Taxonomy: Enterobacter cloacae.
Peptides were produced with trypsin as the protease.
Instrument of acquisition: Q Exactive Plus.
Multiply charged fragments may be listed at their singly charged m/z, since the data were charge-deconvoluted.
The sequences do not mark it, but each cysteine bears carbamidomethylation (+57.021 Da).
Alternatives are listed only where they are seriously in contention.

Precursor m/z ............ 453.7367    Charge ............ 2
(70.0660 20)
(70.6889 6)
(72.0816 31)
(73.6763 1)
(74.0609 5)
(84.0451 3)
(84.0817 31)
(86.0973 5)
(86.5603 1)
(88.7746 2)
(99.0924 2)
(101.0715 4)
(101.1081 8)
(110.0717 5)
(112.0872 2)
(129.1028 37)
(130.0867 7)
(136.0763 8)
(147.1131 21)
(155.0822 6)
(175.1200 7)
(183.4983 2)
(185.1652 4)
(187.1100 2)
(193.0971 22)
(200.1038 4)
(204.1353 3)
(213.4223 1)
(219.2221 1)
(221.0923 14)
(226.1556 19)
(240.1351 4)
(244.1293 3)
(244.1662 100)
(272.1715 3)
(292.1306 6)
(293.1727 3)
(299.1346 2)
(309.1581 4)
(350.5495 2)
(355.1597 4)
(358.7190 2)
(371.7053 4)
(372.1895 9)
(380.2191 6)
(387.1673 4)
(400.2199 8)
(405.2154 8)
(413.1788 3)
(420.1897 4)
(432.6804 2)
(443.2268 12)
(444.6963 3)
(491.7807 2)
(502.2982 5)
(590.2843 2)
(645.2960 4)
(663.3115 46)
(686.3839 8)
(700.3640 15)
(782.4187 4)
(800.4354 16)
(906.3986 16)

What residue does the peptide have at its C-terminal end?
Lysine, written K.

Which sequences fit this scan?
1. GYAQKDPK, 98%

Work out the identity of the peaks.
70.0660 (Imm-P), 84.0451 (Imm-Q-NH3), 84.0817 (Imm-K-NH3), 101.0715 (Imm-Q), 101.1081 (Imm-K), 129.1028 (y(1)-H2O), 130.0867 (y(1)-NH3), 136.0763 (Imm-Y), 147.1131 (y(1)), 193.0971 (a(2)), 200.1038 (int. AQ), 221.0923 (b(2)), 226.1556 (y(2)-H2O), 244.1293 (int. KD), 244.1662 (y(2)), 292.1306 (b(3)), 372.1895 (int. QKD), 420.1897 (b(4)), 443.2268 (int. AQKD), 645.2960 (b(6)-H2O), 663.3115 (b(6)), 686.3839 (y(6))

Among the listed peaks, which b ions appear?
b2, b3, b4 and b6.

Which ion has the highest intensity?
mz=244.1662; ion=y(2); description=the last 2 residues (PK), charge 1+

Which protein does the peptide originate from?
Protein translocase subunit SecA (secA, A0A6S5JML9), residues 793 to 800.

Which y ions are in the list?
y1, y2 and y6.